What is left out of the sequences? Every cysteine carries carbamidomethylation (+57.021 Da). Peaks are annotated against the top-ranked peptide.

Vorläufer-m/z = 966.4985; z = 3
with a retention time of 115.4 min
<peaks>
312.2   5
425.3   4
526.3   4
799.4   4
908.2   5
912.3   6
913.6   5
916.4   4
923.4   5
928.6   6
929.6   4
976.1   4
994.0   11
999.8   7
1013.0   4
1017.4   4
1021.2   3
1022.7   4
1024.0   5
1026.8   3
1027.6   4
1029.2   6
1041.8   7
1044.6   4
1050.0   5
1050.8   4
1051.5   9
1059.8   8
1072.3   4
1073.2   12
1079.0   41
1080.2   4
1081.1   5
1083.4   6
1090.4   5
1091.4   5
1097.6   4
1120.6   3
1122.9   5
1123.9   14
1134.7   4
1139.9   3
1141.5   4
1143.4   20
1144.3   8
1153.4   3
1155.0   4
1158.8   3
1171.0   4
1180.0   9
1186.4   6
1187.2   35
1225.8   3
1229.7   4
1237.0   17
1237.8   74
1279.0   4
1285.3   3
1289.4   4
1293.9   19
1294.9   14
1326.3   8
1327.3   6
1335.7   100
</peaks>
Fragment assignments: y19²⁺ (1079.0) | y20²⁺ (1143.4) | y22²⁺ (1237.0) | y23²⁺ (1293.9) | b3 (312.2) | b4 (425.3) | b5 (526.3) | b8 (799.4)
Candidate peptides:
1. DPVLTSEGIEQCEALAKELESKQIPI 0.90
Theoretical neutral mass: 2896.4740 Da
Precursor mass error: -0.1 ppm
Share of listed intensity explained: 19%
Protein match: Probable phosphatase SPAC5H10.03 (SPAC5H10.03, Q09676)
Protein's organism: Schizosaccharomyces pombe
Stretches of unproven order: D1-V3, I9-I26

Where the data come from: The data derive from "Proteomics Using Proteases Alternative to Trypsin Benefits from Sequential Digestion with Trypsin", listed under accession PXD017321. The origin of the sample is Schizosaccharomyces pombe OY26. Sample details: strain: oy26; material: whole cell lysate; extract: in-gel digest with AspN. The peptides come from proteins digested with Asp-N. Fragmentation: CID; instrument: LTQ Orbitrap Elite. The fragment scans are low resolution (about ±0.5 m/z).